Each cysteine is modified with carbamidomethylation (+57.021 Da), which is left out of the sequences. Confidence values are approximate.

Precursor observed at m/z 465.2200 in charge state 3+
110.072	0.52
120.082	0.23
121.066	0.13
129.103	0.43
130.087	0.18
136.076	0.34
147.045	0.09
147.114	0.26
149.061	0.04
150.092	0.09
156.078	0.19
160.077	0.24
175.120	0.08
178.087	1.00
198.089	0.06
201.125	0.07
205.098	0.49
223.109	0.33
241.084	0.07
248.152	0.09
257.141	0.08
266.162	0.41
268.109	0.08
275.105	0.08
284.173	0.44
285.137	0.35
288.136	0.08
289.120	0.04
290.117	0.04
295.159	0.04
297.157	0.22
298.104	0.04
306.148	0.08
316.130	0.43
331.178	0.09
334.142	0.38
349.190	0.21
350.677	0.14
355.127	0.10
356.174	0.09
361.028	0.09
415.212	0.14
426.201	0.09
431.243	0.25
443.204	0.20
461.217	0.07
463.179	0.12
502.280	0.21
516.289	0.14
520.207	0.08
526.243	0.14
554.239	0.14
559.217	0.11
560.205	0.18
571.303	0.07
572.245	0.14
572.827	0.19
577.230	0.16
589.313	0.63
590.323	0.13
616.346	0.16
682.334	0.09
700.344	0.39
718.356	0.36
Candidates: {"[Acetyl]-YQEGGVESAFHK": 0.99}
Elemental formula: C62H88N16O21 | Mass error: +5.1 ppm | Explained intensity: 64% | Protein: Macrophage-capping protein (CAPG, P40121) | Position in protein: 116-127 | Taxon: Homo sapiens | Precursor neutral mass: 1392.638 Da
Peak labels:
- imm H, 110.072
- imm F, 120.082
- y1-18, 129.103
- y1-17, 130.087
- imm Y, 136.076
- y1, 147.114
- a1, 178.087
- internal-FH-28, 257.141
- y2-18, 266.162
- y2, 284.173
- internal-FH, 285.137
- y5^2+, 295.159
- a2, 306.148
- b2-18, 316.130
- b2, 334.142
- y6-18^2+, 350.677
- internal-AFH, 356.174
- y3, 431.243
- internal-SAFH, 443.204
- y4, 502.280
- b4, 520.207
- b5-18, 559.217
- b5-17, 560.205
- y5-18, 571.303
- b5, 577.230
- y5, 589.313
- y6-18, 700.344
- y6, 718.356

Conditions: The analysed material came from Homo sapiens. Cleavage enzyme: trypsin. How were the ions fragmented? By HCD.